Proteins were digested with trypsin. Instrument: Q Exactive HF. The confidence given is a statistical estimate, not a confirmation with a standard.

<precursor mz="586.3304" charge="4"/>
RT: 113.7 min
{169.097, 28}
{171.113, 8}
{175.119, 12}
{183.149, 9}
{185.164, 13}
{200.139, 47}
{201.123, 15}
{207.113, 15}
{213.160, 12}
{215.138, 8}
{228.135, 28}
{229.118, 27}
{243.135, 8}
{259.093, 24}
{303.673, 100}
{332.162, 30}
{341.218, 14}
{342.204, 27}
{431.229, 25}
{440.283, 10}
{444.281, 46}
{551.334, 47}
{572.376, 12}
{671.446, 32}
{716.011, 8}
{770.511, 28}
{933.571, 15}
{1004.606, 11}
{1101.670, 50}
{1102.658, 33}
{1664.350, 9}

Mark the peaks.
444.28: y4; 572.38: y5; 671.45: y6; 770.51: y7; 933.57: y8; 1004.61: y9; 1101.67: y10; 551.33: y10^2+; 228.14: b2; 341.22: b3; 440.28: b4; 200.14: a2; 169.10: int PA; 171.11: int LG; 185.16: int LV-CO; 201.12: int SI; 213.16: int LV; 215.14: int EL-CO; 229.12: int VE; 243.14: int EL; 259.09: int EE; 332.16: int PAY; 342.20: int LVE; 431.23: int PAYV

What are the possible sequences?
NLLVELGLEEMPAYVVKPSIK (confidence 0.99)

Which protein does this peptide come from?
Glycine--tRNA ligase beta subunit (glyS, Q8CWY5), residues 4 to 24.